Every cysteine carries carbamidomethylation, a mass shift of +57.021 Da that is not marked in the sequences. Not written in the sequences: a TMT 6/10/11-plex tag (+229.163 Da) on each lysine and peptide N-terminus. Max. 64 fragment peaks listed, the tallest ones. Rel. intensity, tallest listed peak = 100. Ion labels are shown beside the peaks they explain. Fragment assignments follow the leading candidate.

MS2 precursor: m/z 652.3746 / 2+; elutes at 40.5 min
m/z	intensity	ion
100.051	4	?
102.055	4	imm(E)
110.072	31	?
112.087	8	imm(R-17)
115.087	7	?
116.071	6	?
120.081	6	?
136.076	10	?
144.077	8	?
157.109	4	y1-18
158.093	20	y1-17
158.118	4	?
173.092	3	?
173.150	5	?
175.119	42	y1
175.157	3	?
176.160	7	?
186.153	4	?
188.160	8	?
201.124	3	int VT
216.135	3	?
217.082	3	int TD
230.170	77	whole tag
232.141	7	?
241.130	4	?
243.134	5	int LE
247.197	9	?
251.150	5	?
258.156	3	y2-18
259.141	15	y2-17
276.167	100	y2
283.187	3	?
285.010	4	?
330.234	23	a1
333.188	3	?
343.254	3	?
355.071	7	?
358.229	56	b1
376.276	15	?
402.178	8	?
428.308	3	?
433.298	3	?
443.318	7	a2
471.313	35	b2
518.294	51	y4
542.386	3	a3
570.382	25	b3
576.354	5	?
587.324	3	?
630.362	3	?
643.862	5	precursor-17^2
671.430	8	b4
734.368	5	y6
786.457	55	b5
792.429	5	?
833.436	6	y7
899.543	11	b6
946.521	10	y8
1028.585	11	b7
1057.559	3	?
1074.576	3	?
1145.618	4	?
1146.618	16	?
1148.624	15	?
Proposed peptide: QLVTDLETR
P(correct): 99%
Modifications: only the fixed ones
Elemental formula: C53[13C]4H99N14[15N]O19
Calculated monoisotopic mass: 1302.7346 Da
Bonds covered: 8 of 8
Order not fixed by the main ion series: none

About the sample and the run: Sample: Mus musculus. Sample details: strain: C57BL/6 background; material: tibialis anterior muscle; health: mixed: healthy and Duchenne muscular dystrophy models; multiplexed genotypes: wild type, mdx, mdx52 (3 mice each); fraction: IEF fraction 39. Peptides were generated by digestion with trypsin. Instrument: Q Exactive (fragmentation by HCD).